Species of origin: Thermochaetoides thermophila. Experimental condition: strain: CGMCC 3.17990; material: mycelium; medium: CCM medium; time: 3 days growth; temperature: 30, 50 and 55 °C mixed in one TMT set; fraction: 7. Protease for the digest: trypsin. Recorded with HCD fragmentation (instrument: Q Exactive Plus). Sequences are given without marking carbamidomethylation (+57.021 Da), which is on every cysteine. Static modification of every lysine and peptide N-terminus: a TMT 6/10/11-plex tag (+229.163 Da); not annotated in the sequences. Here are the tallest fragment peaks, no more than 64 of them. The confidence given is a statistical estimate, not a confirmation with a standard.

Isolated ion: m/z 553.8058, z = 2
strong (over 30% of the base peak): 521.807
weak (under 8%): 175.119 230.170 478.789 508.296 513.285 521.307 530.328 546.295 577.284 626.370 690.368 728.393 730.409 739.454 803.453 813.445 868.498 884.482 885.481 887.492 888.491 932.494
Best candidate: M[Oxidation]AELLER
How sure: 0.90
Mods: oxidation on M1 | Elemental formula: C44[13C]4H84N11[15N]O15S | Monoisotopic mass: 1105.6004 Da | Error: -3.1 ppm | Explained intensity: 80% | Bonds covered: 5 of 6 | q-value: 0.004 | Protein's organism: Chaetomium thermophilum | Precursor neutral mass: 1105.597 Da | Order not shown by the fragments: A2-E3
Peak identities: p-CH4SO++ at 521.807, y1+ at 175.119, b4-CH4SO+ at 626.370, b6-CH4SO+ at 868.498, y6+ at 730.409, b5-CH4SO+ at 739.454, b3-CH4SO+ at 513.285, y4+ at 530.328, whole tag at 230.170, b4+ at 690.368, b3+ at 577.284, b6+ at 932.494, b5+ at 803.453